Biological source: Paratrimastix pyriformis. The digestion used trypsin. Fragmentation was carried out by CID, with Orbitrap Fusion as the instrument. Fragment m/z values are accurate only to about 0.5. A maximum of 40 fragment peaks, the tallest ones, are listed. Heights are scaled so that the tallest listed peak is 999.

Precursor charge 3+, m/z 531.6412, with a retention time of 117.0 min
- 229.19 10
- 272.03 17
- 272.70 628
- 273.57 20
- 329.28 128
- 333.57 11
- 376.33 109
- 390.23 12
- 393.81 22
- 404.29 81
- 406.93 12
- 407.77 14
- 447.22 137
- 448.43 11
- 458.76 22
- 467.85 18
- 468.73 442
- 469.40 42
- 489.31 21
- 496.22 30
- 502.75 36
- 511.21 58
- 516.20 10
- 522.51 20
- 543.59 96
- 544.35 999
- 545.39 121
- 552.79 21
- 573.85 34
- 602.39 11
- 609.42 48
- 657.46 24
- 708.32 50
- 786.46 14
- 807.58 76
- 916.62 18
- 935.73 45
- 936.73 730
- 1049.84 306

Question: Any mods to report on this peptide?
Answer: Yes; a TMT 6/10/11-plex tag on the N-terminus and a TMT 6/10/11-plex tag on K9.

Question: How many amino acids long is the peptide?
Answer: Its length is 9 residues.

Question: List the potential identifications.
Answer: [TMT6plex]-EYWVELPAK[TMT6plex]
ID confidence: 0.99
Competing matches: n/a

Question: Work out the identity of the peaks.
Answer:
mz,ion
272.70,y3 2+
329.28,y4 2+
376.33,y1
393.81,y5 2+
404.29,b4 2+
447.22,y2
468.73,b5 2+
544.35,y3
545.39,y3 M+1
573.85,b7 2+
657.46,y4
708.32,b3
807.58,b4
936.73,b5
1049.84,b6

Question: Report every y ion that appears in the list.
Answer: y1, y2, y3, y4 and y5.

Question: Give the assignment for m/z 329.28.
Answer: m/z 329.28 corresponds to y4 2+, i.e. the last 4 residues (LPAK), charge 2+.

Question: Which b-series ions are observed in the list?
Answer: b3, b4, b5, b6 and b7.